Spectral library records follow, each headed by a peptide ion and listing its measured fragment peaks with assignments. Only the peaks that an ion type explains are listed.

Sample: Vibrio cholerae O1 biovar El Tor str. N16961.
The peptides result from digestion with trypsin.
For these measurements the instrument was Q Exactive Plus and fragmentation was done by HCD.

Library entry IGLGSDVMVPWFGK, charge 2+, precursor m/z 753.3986
120.081	312 <imm. F>
129.102	360 <y1-H2O>
130.086	145 <y1-NH3>
143.118	764 <a2>
147.113	279 <y1>
171.113	1604 <b2>
186.123	171 <y2-H2O>
187.107	212 <y2-NH3>
204.134	1085 <y2>
215.102	105 <internal DV>
228.134	406 <internal GLG>
231.116	183 <internal VM>
240.134	115 <internal LGS-H2O>
242.077	168 <internal GSD-H2O>
256.145	328 <internal PW-CO>
258.145	116 <internal LGS>
260.088	235 <internal GSD>
284.139	1180 <internal PW>
284.195	301 <b3>
313.223	157 <a4>
315.166	249 <internal GLGS>
341.218	159 <b4>
346.142	148 <internal DVM>
351.202	2296 <y3>
359.155	306 <internal GSDV>
373.171	333 <internal LGSD>
410.239	150 <b5-H2O>
431.207	884 <internal PWF>
433.174	182 <internal SDVM>
488.228	318 <internal PWFG>
525.267	257 <b6-H2O>
530.274	132 <internal VPWF>
537.282	596 <y4>
543.278	255 <b6>
624.340	218 <b7-H2O>
634.334	10000 <y5>
733.402	1421 <y6>
744.384	115 <precursor-H2O++>
755.377	214 <b8-H2O>
773.382	223 <b8>
854.445	206 <b9-H2O>
864.443	1819 <y7>
872.447	215 <b9>
963.510	770 <y8>
1078.537	688 <y9>
1165.568	520 <y10>
1204.587	151 <y11-H2O>
1222.592	1322 <y11>
1335.664	102 <y12>
1392.701	312 <y13>
Match confidence: almost certain

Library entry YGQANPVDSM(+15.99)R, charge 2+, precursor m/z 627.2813
101.071	2854 <imm. Q>
136.075	3872 <imm. Y>
175.118	878 <y1>
193.096	260 <a2>
221.091	1035 <b2>
257.123	657 <internal GQA>
314.146	288 <internal QAN>
321.154	476 <a3>
345.186	810 <y3-CH4SO>
349.149	3149 <b3>
360.668	603 <y6++>
371.164	330 <internal GQAN>
392.191	270 <a4>
403.160	299 <b4-NH3>
409.183	1805 <y3>
420.185	1105 <b4>
460.215	551 <y4-CH4SO>
508.234	235 <y9-H2O++>
517.201	814 <b5-NH3>
524.210	1461 <y4>
534.229	699 <b5>
559.283	341 <y5-CH4SO>
595.282	245 <precursor-CH4SO++>
623.275	728 <y5>
656.333	8169 <y6-CH4SO>
720.330	10000 <y6>
770.376	3098 <y7-CH4SO>
817.344	363 <y7-NH3>
834.373	3037 <y7>
841.412	3005 <y8-CH4SO>
905.409	2681 <y8>
1026.496	513 <y10-CH4SO>
1090.480	526 <y10>
Match confidence: almost certain

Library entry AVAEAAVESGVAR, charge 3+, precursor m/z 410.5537
102.055	4964 <imm. E>
112.087	812 <imm. R-NH3>
143.117	8950 <a2>
158.092	1016 <y1-NH3>
171.112	2538 <b2>
175.118	7617 <y1>
229.131	624 <y2-NH3>
242.149	881 <b3>
244.128	636 <internal SGV>
246.155	3649 <y2>
272.122	3709 <internal AEA>
343.158	2412 <internal AEAA>
345.223	1057 <y3>
371.190	921 <b4>
402.243	5851 <y4>
442.228	2876 <b5>
485.269	935 <a6>
489.275	10000 <y5>
513.263	2635 <b6>
600.306	3099 <y6-H2O>
618.318	8572 <y6>
788.420	715 <y8>
841.444	928 <y9-H2O>
859.459	1054 <y9>
Match confidence: almost certain

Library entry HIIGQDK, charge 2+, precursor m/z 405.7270
101.071	346 <imm. Q>
110.071	10000 <imm. H>
129.102	5806 <y1-H2O>
130.086	2460 <y1-NH3>
147.112	3433 <y1>
199.180	1855 <internal II-CO>
223.155	9736 <a2>
227.175	625 <internal II>
244.091	327 <internal QD>
251.149	4875 <b2>
262.138	2202 <y2>
299.171	302 <internal IGQ>
301.114	416 <internal GQD>
346.224	1500 <b3-H2O>
364.232	540 <b3>
373.170	456 <y3-NH3>
414.197	617 <internal IGQD>
421.254	498 <b4>
447.218	3374 <y4>
543.273	353 <y5-NH3>
560.302	6191 <y5>
673.387	3867 <y6>
Match confidence: almost certain

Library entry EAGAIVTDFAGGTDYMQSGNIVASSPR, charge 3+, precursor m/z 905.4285
101.071	811 <imm. Q>
104.053	1455 <imm. M>
120.081	555 <imm. F>
136.076	4907 <imm. Y>
175.119	898 <y1>
183.076	417 <b2-H2O>
198.087	332 <internal QS-H2O>
201.087	318 <b2>
216.098	367 <internal QS>
242.150	520 <internal GAI>
255.145	833 <y2-NH3>
258.108	901 <b3>
259.104	418 <internal SGN>
260.106	782 <internal MQ>
272.171	2529 <y2>
301.151	624 <a4>
311.135	2305 <b4-H2O>
313.187	560 <internal AGAI>
329.145	2666 <b4>
331.124	605 <internal GGTD>
359.203	3127 <y3>
364.150	382 <internal TDF>
372.186	382 <internal SGNI>
414.234	1137 <a5>
424.218	2134 <b5-H2O>
442.228	2761 <b5>
446.236	3689 <y4>
513.306	748 <a6>
517.273	8003 <y5>
523.288	1191 <b6-H2O>
541.298	1707 <b6>
616.341	10000 <y6>
624.334	639 <b7-H2O>
642.346	455 <b7>
729.424	2306 <y7>
739.365	453 <b8-H2O>
757.373	836 <b8>
843.466	2000 <y8>
886.432	453 <b9-H2O>
900.490	6001 <y9>
957.474	539 <b10-H2O>
970.496	872 <y10-NH3>
975.480	1097 <b10>
987.521	8843 <y10>
1032.500	378 <b11>
1089.529	323 <b12>
1097.574	625 <y11-H2O>
1098.556	1896 <y11-NH3>
1115.580	5981 <y11>
1229.602	522 <y12-NH3>
1246.620	2355 <y12>
1287.581	405 <b14-H2O>
1305.595	1475 <b14>
1409.686	580 <y13>
1468.661	416 <b15>
1524.709	428 <y14>
Match confidence: almost certain